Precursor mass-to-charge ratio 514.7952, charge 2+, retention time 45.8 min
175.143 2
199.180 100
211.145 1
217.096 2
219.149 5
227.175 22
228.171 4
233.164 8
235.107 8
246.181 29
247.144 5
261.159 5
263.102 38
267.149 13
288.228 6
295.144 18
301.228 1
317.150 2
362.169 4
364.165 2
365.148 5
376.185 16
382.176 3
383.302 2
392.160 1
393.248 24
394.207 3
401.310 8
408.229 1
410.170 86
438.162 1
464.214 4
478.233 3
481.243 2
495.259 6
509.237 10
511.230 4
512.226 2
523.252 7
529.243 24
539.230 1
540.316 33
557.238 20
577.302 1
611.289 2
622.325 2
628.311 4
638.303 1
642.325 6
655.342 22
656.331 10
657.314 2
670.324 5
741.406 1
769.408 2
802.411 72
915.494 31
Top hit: ILFDFFVK [0.99]
Modified residues: none
Molecular formula: C54H77N9O11
Explained intensity: 82%
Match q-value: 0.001
Observed mass: 1027.576 Da
Residues whose order the peaks leave open: V7-K8
Marked peaks:
199.180  a2
410.170  int(FDF)
802.411  y6
263.102  int(FD)
540.316  y4
915.494  y7
246.181  y2
393.248  y3
227.175  b2
655.342  y5
557.238  int(FDFF)
295.144  int(FF)
376.185  int(LFD)
267.149  int(FF-CO)
509.237  int(DFFV)
233.164  int(LF-CO)
235.107  int(FD-CO)
523.252  int(LFDF)
219.149  int(FV-CO)
261.159  int(LF)
247.144  int(FV)
228.171  y2-H2O

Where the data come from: Source organism: Mustela nigripes. Semen from wild and captive black-footed ferrets kept on different diets (wild prairie dog diet, control horsemeat diet, vitamin E supplemented diet, carcass diet) was profiled by proteomics and transcriptomics to explore links between diet, captivity and fertility. For proteomics, semen from animals of the same diet group was pooled because protein amounts were small. The protease used was trypsin.